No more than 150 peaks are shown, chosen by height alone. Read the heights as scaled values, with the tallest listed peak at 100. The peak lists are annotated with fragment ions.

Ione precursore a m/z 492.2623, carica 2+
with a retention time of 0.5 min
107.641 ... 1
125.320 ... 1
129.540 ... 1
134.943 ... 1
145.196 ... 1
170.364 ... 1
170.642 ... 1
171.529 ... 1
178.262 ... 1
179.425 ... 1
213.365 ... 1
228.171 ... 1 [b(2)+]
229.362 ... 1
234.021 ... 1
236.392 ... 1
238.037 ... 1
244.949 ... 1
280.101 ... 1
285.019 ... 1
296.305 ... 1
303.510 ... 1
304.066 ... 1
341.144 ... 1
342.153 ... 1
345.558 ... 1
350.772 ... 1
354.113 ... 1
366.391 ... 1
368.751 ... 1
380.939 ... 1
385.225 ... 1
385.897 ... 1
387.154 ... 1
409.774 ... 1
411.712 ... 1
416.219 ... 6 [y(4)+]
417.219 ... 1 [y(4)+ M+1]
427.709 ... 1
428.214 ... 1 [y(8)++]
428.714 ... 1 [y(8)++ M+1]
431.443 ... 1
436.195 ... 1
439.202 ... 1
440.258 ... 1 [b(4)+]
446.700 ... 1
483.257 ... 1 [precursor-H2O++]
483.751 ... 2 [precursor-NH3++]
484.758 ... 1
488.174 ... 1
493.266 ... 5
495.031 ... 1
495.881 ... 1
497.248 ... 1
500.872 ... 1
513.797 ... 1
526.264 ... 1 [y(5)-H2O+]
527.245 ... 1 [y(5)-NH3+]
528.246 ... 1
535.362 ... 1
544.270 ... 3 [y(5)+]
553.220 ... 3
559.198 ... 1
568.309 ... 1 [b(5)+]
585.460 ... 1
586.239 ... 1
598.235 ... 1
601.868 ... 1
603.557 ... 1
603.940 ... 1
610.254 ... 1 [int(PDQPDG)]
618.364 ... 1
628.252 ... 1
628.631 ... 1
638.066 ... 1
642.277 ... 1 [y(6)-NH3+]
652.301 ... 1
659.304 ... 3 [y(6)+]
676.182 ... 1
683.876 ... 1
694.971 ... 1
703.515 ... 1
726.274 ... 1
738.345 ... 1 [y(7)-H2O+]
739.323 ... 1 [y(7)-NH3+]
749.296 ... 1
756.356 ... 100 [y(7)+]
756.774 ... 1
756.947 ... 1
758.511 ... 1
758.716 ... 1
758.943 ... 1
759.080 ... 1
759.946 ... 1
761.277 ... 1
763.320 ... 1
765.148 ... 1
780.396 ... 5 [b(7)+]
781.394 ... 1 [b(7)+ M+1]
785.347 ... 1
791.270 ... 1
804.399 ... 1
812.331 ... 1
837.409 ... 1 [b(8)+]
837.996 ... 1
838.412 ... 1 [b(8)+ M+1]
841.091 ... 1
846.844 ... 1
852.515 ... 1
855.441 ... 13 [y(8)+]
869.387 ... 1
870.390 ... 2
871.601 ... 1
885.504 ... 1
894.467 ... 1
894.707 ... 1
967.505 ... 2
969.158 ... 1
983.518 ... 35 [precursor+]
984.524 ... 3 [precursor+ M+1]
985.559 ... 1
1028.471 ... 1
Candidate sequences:
  KVPDQPDGK - confident
Modified residues: none | Formula: C42H70N12O15 | Calculated monoisotopic mass: 982.5084 Da | Mass error: +1.7 ppm | Bonds covered: 7 of 8 | Observed mass: 982.510 Da

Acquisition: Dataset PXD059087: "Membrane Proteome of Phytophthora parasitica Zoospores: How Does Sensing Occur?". This one is from Phytophthora nicotianae. Sample details: material: zoospore flagella membrane fraction; time: zoospore stage; medium: V8 liquid medium, then 2% water agar for 7 days, zoospores released in water; extract: membrane-enriched (Mem-PER), SDS-PAGE gel band in-gel tryptic digest. Protein cleavage by trypsin. Mass spectrometer used: timsTOF Pro.